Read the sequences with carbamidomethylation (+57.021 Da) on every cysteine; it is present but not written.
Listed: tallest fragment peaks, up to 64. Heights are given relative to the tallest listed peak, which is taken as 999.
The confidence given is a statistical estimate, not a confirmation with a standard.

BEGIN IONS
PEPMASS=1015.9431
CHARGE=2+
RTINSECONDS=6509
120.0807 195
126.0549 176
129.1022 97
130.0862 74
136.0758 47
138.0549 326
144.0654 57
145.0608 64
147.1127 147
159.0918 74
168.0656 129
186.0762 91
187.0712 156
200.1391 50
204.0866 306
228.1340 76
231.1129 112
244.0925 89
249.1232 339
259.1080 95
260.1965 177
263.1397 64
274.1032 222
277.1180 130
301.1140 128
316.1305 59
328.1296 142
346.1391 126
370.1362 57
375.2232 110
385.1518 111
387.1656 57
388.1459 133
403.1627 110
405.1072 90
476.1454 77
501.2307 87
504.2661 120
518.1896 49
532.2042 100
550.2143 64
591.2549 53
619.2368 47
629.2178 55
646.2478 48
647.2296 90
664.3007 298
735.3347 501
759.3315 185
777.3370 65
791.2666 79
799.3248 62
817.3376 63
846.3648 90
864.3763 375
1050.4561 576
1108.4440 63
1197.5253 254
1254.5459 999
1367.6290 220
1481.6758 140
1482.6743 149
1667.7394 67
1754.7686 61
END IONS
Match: EFSGENLGFWEACEDLK
Confidence in the match: 99%
Could also be: none close
Formula: C90H127N21O31S
Calculated mass: 2029.8728 Da
Precursor error: -0.5 ppm
Share of listed intensity explained: 78%
Bonds covered: 14 of 16
Protein match: Regulator of G-protein signaling 9 (RGS9, O46469)
Protein positions: 320-336
Protein's organism: Bos taurus
Measured neutral mass: 2029.872 Da
Order not fixed by the main ion series: E1-F2, G4-E5
Ion assignments:
120.0807: imm(F)
129.1022: y1-H2O
130.0862: y1-NH3
145.0608: internal SG
147.1127: y1
159.0918: imm(W)
187.0712: internal GE
200.1391: internal NL-CO
228.1340: internal NL
244.0925: internal EN
249.1232: a2
259.1080: b2-H2O
260.1965: y2
274.1032: internal SGE
277.1180: b2
301.1140: internal GEN
316.1305: internal WE
346.1391: b3-H2O
375.2232: y3
387.1656: internal WEA
388.1459: internal SGEN
403.1627: b4-H2O
405.1072: internal CED
476.1454: internal ACED
504.2661: y4
518.1896: internal CEDL
532.2042: b5-H2O
550.2143: b5
646.2478: b6-H2O
647.2296: b6-NH3
664.3007: y5
735.3347: y6
759.3315: b7-H2O
777.3370: b7
817.3376: b8-NH3
846.3648: y7-H2O
864.3763: y7
1050.4561: y8
1197.5253: y9
1254.5459: y10
1367.6290: y11
1481.6758: y12
1482.6743: y12 13C
1667.7394: y14
1754.7686: y15

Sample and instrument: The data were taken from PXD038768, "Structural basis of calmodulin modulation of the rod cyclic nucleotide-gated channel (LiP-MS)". The sample was obtained from Bos taurus. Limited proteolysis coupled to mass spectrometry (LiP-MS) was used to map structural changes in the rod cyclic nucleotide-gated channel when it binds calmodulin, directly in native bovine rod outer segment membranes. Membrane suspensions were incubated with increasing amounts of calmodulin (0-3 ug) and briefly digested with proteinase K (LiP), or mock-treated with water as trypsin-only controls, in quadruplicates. Proteolytic enzyme: trypsin. Instrument: Orbitrap Exploris 480; fragmentation: HCD.